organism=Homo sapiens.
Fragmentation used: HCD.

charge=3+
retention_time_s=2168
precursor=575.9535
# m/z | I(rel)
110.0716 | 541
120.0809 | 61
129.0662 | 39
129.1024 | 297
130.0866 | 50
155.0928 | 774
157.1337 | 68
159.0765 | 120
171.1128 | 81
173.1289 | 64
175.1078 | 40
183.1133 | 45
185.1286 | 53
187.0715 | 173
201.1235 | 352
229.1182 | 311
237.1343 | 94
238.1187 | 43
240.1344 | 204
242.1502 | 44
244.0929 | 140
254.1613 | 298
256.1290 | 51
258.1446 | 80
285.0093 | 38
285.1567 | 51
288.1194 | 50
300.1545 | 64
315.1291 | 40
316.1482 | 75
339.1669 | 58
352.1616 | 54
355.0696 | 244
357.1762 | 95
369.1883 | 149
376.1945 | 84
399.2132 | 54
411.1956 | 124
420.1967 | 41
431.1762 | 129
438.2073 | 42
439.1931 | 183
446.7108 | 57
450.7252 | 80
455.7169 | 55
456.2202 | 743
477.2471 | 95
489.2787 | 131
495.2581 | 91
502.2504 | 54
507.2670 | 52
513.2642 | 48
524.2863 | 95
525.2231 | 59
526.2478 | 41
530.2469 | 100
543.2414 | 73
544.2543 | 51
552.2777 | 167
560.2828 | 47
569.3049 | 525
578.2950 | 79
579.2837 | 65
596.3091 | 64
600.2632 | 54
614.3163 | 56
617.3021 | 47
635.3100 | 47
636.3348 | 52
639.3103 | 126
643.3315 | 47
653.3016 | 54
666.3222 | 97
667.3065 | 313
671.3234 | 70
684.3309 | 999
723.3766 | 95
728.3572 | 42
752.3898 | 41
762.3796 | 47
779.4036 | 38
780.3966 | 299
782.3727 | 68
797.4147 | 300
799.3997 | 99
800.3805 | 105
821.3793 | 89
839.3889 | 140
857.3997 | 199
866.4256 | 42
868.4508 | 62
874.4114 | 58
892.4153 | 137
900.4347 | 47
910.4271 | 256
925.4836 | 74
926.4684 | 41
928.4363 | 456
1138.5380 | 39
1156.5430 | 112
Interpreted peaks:
| m/z | ion |
|---|---|
| 110.0716 | immonium H |
| 928.4363 | b10 |
| 667.3065 | y6-H2O |
| 780.3966 | y7-H2O |
| 910.4271 | b10-H2O |
| 240.1344 | b2-H2O |
| 857.3997 | b9 |
| 439.1931 | y4-H2O |
| 552.2777 | y5-H2O |
| 839.3889 | b9-H2O |
| 244.0929 | internal GEG |
| 431.1762 | internal DLSD |
| 1156.5430 | b12 |
| 800.3805 | b8 |
| 357.1762 | internal GPTT |
| 237.1343 | y2-H2O |
| 495.2581 | b5-H2O |
| 258.1446 | b2 |
| 316.1482 | internal DLS |
| 543.2414 | internal PTTGEG |
| 671.3234 | b7 |
| 782.3727 | b8-H2O |
| 300.1545 | internal PTT |
| 596.3091 | b6-H2O |
| 614.3163 | b6 |
| 455.7169 | b10-H2O(2+) |
| 352.1616 | y3-H2O |
| 256.1290 | internal GPT |
| 288.1194 | internal TGE |
| 513.2642 | b5 |
| 635.3100 | b13(2+) |
| 242.1502 | internal GAL |
| 238.1187 | internal GPT-H2O |
| 420.1967 | b9-H2O(2+) |
| 926.4684 | y9 |
| 315.1291 | internal GEGA |
| 1138.5380 | b12-H2O |
What it could be:
1) EKGPTTGEGALDLSDVH: 0.90
Elemental formula: C72H116N20O29 | Monoisotopic mass: 1724.8217 Da | Mass error: +9.8 ppm | Matched intensity: 35% | Bonds covered: 9 of 16 | Protein: Centrosomal protein 43 (CEP43, O95684) | Residues: 139-155 | Measured neutral mass: 1724.839 Da | Order not fixed by the main ion series: E1-K2, G3-T5, L11-D12, S14-H17